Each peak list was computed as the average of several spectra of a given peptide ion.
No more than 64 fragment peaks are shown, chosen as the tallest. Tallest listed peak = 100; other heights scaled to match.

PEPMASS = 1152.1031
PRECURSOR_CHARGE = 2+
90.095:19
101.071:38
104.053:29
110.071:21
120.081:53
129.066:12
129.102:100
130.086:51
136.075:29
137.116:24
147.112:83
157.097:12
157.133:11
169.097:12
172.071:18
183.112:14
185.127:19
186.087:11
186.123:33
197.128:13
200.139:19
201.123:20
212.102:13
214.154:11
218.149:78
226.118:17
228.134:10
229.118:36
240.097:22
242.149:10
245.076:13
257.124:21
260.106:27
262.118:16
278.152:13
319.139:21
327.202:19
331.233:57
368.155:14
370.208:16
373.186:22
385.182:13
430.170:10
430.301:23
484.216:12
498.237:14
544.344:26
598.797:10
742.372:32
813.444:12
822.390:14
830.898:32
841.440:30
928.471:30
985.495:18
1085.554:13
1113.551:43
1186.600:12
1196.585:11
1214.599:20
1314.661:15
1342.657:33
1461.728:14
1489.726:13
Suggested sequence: LDEIDRVSGQTQFNGVNVLAK
Probability correct: 0.99
Competing matches: -
Theoretical neutral mass: 2302.1917 Da
Species: Escherichia coli
Fragment assignments: 129.102: y1-H2O+ | 147.112: y1+ | 218.149: y2+ | 331.233: y3+ | 120.081: immonium F | 130.086: y1-NH3+ | 1113.551: b10+ | 101.071: immonium Q | 229.118: b2+ | 1342.657: b12+ | 742.372: b6+ | 830.898: b15++ | 928.471: b8+ | 841.440: b7+ | 544.344: y5+ | 430.301: y4+ | 319.139: int. FNG | 1214.599: b11+ | 201.123: a2+ | 327.202: int. NVL | 185.127: int. LA | 200.139: y2-H2O+ | 172.071: int. NG | 985.495: b9+ | 370.208: int. GVNV | 262.118: int. FN | 1314.661: a12+ | 1461.728: a13+ | 822.390: b15-NH3++ | 1489.726: b13+ | 385.182: int. NGVN | 245.076: int. DE | 1085.554: a10+ | 1186.600: a11+ | 157.097: int. GV | 813.444: a7+ | 186.087: int. GQ | 157.133: int. LA-CO | 1196.585: b11-H2O+ | 598.797: b11-H2O++

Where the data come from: Sample origin: Escherichia coli. Fragmentation type: HCD.